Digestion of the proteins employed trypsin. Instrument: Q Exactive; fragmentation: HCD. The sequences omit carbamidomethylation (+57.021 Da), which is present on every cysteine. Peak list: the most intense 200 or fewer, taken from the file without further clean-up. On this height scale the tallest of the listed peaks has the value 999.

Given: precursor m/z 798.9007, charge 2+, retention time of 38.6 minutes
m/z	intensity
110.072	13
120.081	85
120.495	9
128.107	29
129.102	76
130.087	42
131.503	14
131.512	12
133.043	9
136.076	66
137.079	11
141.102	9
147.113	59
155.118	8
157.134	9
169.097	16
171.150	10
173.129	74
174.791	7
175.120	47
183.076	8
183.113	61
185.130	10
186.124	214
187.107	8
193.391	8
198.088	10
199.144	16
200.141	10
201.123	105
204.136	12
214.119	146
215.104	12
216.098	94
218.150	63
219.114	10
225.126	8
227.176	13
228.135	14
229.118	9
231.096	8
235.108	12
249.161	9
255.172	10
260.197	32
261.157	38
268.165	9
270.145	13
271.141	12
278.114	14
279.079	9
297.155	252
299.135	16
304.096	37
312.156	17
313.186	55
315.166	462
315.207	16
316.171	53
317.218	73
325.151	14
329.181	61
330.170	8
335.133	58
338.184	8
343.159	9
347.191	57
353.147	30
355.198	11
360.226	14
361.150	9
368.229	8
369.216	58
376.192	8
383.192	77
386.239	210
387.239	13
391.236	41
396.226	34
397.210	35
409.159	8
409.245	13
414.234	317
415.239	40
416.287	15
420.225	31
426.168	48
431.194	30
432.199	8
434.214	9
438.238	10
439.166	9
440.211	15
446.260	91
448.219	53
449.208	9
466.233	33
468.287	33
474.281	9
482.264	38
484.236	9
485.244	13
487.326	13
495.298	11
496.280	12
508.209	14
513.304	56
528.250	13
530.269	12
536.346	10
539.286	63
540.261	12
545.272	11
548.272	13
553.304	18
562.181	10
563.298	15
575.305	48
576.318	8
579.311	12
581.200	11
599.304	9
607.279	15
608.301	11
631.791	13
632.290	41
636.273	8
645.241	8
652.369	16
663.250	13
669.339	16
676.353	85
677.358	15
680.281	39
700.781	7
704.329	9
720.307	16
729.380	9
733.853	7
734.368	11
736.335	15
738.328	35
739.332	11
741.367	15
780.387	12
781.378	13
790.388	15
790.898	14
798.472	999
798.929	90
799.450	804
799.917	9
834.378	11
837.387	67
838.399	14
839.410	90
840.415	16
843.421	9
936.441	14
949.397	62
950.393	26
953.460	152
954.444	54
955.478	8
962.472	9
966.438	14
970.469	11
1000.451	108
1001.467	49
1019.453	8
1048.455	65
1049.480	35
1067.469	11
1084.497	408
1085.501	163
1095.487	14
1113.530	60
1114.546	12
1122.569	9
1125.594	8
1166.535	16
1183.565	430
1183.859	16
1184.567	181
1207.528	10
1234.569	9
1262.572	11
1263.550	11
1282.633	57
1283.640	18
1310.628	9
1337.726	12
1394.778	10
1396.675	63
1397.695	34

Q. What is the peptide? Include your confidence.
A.
1. VTNVVMNYTEVEAK: 0.99

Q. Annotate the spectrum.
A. 129.10 is y1-H2O, 130.09 is y1-NH3, 136.08 is Imm-Y, 137.08 is Imm-Y 13C, 147.11 is y1, 171.15 is internal-VV-CO, 173.13 is a2, 183.11 is b2-H2O, 186.12 is internal-NV-CO, 198.09 is internal-TN-H2O, 199.14 is internal-VV, 200.14 is y2-H2O, 201.12 is b2, 214.12 is internal-NV, 216.10 is internal-TN, 218.15 is y2, 229.12 is internal-EV, 231.10 is internal-TE, 278.11 is internal-NY, 297.16 is b3-H2O, 313.19 is internal-NVV, 315.17 is b3, 316.17 is b3 13C, 329.18 is y3-H2O, 347.19 is y3, 386.24 is a4, 387.24 is a4 13C, 396.23 is b4-H2O, 397.21 is b4-NH3, 414.23 is b4, 415.24 is b4 13C, 446.26 is y4, 496.28 is b5-NH3, 513.30 is b5, 575.31 is y5, 676.35 is y6, 677.36 is y6 13C, 790.39 is prec-NH3++, 839.41 is y7, 840.42 is y7 13C, 953.46 is y8, 1067.47 is y9-NH3, 1084.50 is y9, 1085.50 is y9 13C, 1166.54 is y10-NH3, 1183.57 is y10, 1184.57 is y10 13C, 1282.63 is y11, 1283.64 is y11 13C, 1396.68 is y12

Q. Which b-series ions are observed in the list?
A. b2, b3, b4 and b5.

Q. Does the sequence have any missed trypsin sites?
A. No missed cleavages.